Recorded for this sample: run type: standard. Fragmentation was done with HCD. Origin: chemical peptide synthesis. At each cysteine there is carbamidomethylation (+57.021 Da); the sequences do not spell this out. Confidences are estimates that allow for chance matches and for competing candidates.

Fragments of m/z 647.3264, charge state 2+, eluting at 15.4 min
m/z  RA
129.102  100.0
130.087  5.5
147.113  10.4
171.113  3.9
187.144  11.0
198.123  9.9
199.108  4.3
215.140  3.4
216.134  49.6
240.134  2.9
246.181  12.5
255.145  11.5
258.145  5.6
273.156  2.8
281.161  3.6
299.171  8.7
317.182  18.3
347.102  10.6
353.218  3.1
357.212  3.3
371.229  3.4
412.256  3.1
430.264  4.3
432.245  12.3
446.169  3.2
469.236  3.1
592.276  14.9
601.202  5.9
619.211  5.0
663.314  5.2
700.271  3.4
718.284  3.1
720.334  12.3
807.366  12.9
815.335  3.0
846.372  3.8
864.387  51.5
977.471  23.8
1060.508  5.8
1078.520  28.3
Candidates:
1. SKTLGSGACGEVK, probability 0.99
PTMs: only the fixed ones
Formula: C52H92N16O20S
Intensity explained: 90%
Observed mass: 1292.638 Da
Order not shown by the fragments: S1-K2, G10-E11
Fragment assignments:
147.113  y1
246.181  y2
432.245  y4
592.276  y5
663.314  y6
720.334  y7
807.366  y8
864.387  y9
977.471  y10
1078.520  y11
216.134  b2
317.182  b3
430.264  b4
129.102  y1-H2O
130.087  y1-NH3
357.212  y3-H2O
846.372  y9-H2O
1060.508  y11-H2O
198.123  b2-H2O
199.108  b2-NH3
299.171  b3-H2O
412.256  b4-H2O
171.113  int. LG
187.144  int. TL-CO
215.140  int. TL
240.134  int. LGS-H2O
258.145  int. LGS
347.102  int. CGE
446.169  int. CGEV